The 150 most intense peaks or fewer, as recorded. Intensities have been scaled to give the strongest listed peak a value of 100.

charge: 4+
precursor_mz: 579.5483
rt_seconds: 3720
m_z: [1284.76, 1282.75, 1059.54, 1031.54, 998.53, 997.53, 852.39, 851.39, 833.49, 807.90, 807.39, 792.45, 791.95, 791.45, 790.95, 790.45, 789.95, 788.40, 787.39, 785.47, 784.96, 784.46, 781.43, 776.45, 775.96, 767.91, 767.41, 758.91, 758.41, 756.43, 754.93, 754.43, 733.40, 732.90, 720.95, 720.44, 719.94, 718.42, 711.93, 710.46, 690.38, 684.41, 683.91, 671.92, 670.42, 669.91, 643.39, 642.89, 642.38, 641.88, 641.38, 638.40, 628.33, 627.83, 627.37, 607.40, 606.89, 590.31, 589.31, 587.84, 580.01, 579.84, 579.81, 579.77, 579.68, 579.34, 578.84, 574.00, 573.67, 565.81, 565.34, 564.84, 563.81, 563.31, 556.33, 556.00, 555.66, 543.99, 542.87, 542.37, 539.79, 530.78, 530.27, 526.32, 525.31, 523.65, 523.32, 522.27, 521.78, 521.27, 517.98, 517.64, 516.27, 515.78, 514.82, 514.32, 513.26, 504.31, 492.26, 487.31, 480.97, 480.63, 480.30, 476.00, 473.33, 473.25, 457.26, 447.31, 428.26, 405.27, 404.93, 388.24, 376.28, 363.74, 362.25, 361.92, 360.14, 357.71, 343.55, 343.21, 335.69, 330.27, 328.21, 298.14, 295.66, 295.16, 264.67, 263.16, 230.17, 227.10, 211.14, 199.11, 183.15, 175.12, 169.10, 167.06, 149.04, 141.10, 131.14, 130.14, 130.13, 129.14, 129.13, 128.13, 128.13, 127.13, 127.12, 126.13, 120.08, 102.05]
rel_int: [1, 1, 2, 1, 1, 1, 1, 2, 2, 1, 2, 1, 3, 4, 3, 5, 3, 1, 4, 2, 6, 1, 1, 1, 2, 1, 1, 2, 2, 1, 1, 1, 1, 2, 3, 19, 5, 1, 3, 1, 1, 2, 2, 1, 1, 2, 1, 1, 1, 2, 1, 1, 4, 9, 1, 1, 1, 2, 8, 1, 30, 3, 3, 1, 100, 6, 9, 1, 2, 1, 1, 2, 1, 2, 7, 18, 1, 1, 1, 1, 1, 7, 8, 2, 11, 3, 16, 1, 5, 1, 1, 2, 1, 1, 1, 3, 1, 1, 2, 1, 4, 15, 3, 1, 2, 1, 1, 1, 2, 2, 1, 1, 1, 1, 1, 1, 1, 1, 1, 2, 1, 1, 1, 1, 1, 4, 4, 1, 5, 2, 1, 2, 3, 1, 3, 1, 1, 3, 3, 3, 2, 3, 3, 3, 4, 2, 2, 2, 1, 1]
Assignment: [TMT6plex]-SAS[Phospho]VNK[TMT6plex]EPIC[Methylthio]LPGIM[Oxidation]R
Posterior probability: 95%
Also possible: [TMT6plex]-S[Phospho]ASVNK[TMT6plex]EPIC[Methylthio]LPGIM[Oxidation]R - 5%
Positional isomers that this scan does not fully resolve.
Share of listed intensity explained: 23%
Taxon: Mus musculus
Neutral mass: 2314.164 Da
Order taken from the database: S1-A2, S3-K6, P8-I9, G13-M15
Explained peaks for the leading candidate: 102.05 imm(E), 126.13 reporter, 127.12 reporter, 127.13 reporter, 128.13 reporter, 128.13 reporter, 129.13 reporter, 129.14 reporter, 130.13 reporter, 130.14 reporter, 131.14 reporter, 175.12 y1, 230.17 whole tag, 263.16 y5-64(2+), 295.16 y5(2+), 295.66 y5(2+)+i, 388.24 b2, 428.26 y4-64, 457.26 b3-98, 492.26 y4, 514.32 b6-98(2+), 514.82 b6-98(2+)+i, 525.31 y5-64, 526.32 y5-64+i, 563.31 b6(2+), 563.81 b6(2+)+i, 589.31 y5, 590.31 y5+i, 627.37 b8-98(2+), 627.83 b7(2+), 628.33 b7(2+)+i, 638.40 y6-64, 683.91 b9-98(2+), 684.41 b9-98(2+)+i, 732.90 b9(2+), 733.40 b9(2+)+i, 758.41 b10-98(2+), 758.91 b10-98(2+)+i, 787.39 y7-64, 788.40 y7-64+i, 807.39 b10(2+), 807.90 b10(2+)+i, 851.39 y7, 852.39 y7+i, 997.53 y9-64, 998.53 y9-64+i

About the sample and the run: Organism(s): Mus musculus. Recorded for this sample: strain: C57BL/6J; material: quadriceps muscle; extract: TiO2 phosphopeptide enrichment (acetyl-lysine flow-through); sex: female; mixed groups: young, aged, aged + Corylin, pooled reference. Enzymatic digestion was performed using trypsin. The mass spectrometer was Orbitrap Fusion Lumos.